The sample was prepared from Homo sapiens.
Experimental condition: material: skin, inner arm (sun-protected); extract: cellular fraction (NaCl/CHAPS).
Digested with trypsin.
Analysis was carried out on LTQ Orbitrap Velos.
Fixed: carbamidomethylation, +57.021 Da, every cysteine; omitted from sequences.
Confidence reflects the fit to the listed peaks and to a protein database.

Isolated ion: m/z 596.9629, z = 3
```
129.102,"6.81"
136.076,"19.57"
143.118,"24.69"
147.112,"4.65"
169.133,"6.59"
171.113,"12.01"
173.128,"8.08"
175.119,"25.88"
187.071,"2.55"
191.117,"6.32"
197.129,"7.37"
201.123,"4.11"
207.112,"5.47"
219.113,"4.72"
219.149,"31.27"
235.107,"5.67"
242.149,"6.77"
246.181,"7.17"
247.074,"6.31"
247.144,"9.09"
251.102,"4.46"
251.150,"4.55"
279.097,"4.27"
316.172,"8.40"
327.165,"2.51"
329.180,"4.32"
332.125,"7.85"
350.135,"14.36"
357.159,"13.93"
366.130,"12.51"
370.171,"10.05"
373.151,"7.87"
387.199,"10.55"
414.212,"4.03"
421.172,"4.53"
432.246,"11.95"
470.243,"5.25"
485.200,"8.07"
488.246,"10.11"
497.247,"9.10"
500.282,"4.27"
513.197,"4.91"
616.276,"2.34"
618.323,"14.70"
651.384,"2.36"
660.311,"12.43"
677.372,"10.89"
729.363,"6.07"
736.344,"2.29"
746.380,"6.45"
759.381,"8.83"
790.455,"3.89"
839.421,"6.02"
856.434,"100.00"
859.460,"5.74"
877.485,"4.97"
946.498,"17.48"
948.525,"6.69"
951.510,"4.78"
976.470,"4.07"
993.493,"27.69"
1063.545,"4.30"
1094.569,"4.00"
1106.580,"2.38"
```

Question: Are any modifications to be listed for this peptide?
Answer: No, none to report.

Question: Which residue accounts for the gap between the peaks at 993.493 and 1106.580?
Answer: Measured gap 113.087 versus residue mass 113.084: a match to leucine or isoleucine (L/I).

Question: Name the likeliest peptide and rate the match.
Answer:
#1 VAFSDYIHPVCLPDR (prob. 99%)

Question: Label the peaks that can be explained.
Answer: imm(Y) = 136.076 | a2 = 143.118 | int(PV-CO) = 169.133 | b2 = 171.113 | y1 = 175.119 | int(AF-CO) = 191.117 | int(PV) = 197.129 | int(FS-CO) = 207.112 | int(AF) = 219.113 | int(FS) = 235.107 | int(DY-CO) = 251.102 | int(IH) = 251.150 | int(DY) = 279.097 | int(FSD-H2O) = 332.125 | int(FSD) = 350.135 | int(PVC) = 357.159 | int(SDY) = 366.130 | y3-NH3 = 370.171 | y3 = 387.199 | int(YIH) = 414.212 | int(AFSD) = 421.172 | int(PVCL) = 470.243 | y8-H2O²⁺ = 488.246 | y8²⁺ = 497.247 | y4 = 500.282 | int(FSDY) = 513.197 | y5 = 660.311 | y6 = 759.381 | y7 = 856.434 | y8-NH3 = 976.470 | y8 = 993.493 | y9 = 1106.580

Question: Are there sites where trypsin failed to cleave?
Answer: Zero missed sites.

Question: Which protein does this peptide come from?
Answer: Prothrombin (F2, P00734), residues 472 to 486.

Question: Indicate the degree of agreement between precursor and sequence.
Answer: The calculated m/z is 596.9628, so the error is +0.2 ppm.